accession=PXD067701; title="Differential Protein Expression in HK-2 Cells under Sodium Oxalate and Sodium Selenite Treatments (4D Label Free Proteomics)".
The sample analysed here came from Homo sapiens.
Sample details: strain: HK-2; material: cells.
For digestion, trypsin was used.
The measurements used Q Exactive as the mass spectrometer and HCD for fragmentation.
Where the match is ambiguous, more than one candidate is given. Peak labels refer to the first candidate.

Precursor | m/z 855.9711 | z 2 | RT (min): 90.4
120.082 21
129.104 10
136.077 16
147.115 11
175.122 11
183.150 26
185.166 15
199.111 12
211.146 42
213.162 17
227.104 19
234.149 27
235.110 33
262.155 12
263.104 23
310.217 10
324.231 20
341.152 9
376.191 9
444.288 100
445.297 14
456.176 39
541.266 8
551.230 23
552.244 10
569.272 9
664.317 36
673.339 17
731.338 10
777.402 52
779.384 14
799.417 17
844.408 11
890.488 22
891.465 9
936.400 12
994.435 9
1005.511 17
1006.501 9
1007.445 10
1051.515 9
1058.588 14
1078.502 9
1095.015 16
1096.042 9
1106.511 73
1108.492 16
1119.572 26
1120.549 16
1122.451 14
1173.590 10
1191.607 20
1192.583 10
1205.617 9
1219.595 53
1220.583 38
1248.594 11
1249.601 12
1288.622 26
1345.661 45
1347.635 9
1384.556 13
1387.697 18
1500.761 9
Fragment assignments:
y4: 444.288
b2: 211.146
y2: 234.149
a2: 183.150
y12: 1288.622
b3: 324.231
y13: 1387.697
y15++: 799.417
y10: 1058.588
b12-H2O: 1249.601
y1: 147.115
y1-H2O: 129.104
y11: 1173.590
int(PLV): 310.217
y14: 1500.761
b13-NH3: 1347.635
Plausible peptides:
#1 LPLVDDGGWNTVPISK (confident, 99%)
Formula: C78H123N19O24; Calculated monoisotopic mass: 1709.8988 Da; Error: +16.8 ppm; Share of listed intensity explained: 28%; Cleavages seen: 9 of 15; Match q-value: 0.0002; From protein: Eukaryotic translation initiation factor 4 gamma 1 (EIF4G1, Q04637); Order not fixed by the main ion series: G7-V12, P13-I14